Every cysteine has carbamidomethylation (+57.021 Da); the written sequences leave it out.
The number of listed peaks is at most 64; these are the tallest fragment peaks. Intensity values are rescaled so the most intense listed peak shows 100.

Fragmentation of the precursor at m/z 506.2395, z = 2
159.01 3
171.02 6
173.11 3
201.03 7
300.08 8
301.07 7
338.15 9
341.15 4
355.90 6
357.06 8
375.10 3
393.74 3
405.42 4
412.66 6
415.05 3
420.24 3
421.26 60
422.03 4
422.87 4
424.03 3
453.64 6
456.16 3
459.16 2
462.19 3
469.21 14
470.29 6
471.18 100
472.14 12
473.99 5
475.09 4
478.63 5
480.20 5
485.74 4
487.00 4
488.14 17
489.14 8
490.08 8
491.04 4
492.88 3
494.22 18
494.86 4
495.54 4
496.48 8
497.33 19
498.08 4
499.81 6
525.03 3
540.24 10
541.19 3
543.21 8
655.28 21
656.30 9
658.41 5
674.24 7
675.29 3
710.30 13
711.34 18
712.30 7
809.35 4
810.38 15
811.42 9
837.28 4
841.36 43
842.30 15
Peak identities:
y2 +YR	338.15
y3 +M	469.21
y4 +A	540.24
y5 +D	655.28
y6 +W	841.36
y6++	421.26
b2 +GL	171.02
b5 +WDA	543.21
b6 +M	674.24
b7 +Y	837.28
a7	809.35
precursor-H2O++	497.33
Imm-W	159.01
y3 M+1	470.29
y4 M+1	541.19
b6 M+1	675.29
y6 M+1	842.30
Possible peptides:
  GLWDAMYR 99%
Modified residues: none | Elemental formula: C46H66N12O12S | Calculated mass: 1010.4644 Da | Error: +0.1 ppm | Cleavages seen: 6 of 7 | Measured neutral mass: 1010.464 Da

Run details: The digest was prepared with trypsin. The peptide ions were fragmented by CID. Fragment masses are of low resolution, good to about 0.5 m/z.